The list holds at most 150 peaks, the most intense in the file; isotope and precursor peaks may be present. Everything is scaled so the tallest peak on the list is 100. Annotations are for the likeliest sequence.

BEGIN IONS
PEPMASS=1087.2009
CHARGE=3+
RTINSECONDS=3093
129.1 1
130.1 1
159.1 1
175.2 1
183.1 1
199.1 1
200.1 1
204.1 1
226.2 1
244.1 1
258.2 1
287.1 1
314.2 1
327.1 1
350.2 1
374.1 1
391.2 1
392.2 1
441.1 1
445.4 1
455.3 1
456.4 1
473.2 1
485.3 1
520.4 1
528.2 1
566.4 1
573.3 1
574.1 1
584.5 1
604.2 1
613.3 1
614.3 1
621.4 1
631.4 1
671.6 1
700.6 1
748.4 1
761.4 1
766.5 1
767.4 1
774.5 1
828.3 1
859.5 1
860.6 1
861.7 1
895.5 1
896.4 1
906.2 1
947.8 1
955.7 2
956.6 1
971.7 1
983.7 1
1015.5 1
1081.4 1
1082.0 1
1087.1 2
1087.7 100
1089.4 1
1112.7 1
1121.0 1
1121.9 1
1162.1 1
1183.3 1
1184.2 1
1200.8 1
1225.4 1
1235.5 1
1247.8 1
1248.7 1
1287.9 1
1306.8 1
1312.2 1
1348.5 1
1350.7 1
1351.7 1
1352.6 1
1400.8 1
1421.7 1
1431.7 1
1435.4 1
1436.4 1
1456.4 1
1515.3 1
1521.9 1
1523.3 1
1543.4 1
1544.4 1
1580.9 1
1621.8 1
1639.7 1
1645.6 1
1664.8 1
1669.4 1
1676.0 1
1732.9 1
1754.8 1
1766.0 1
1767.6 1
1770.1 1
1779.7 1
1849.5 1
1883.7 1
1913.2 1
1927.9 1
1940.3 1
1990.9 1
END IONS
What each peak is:
mz,ion
175.2,y1
183.1,b2-NH3
200.1,b2
287.1,y2-NH3
391.2,y3
392.2,y3 isotope
520.4,y4
566.4,b5
573.3,y9 2+
748.4,b7-H2O
761.4,y6
766.5,b7
767.4,b7 isotope
774.5,b15-H2O 2+
860.6,y7
895.5,b8
896.4,b8 isotope
906.2,b17 2+
955.7,y16 2+
1081.4,prec-H2O 3+
1183.3,y21 2+
1200.8,b22 2+
1235.5,b12
1247.8,y22 2+
1306.8,b24 2+
1312.2,y23 2+
1350.7,b13
1351.7,b13 isotope
1431.7,y12-NH3
1435.4,b26 2+
1543.4,b28 2+
1664.8,b16
Candidate: AQPLRAEEPGVSDQSVFSSEREVLQESER
Conf.: high, 99%
Mass error: +1.7 ppm
Cleavages seen: 16 of 28
Source protein: Lamina-associated polypeptide 2, isoforms alpha/zeta (Tmpo, Q61033)

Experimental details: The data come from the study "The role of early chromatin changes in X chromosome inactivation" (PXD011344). The sample was prepared from Mus musculus. The sample: strain: TX1072 female embryonic stem cell line or derived clone; material: embryonic stem cell nuclear extract; extract: anti-FLAG immunoprecipitation, on-bead digest. Digest: trypsin. Run on Orbitrap Fusion, fragmented with HCD. MS2 resolution: low (0.5 m/z tolerance).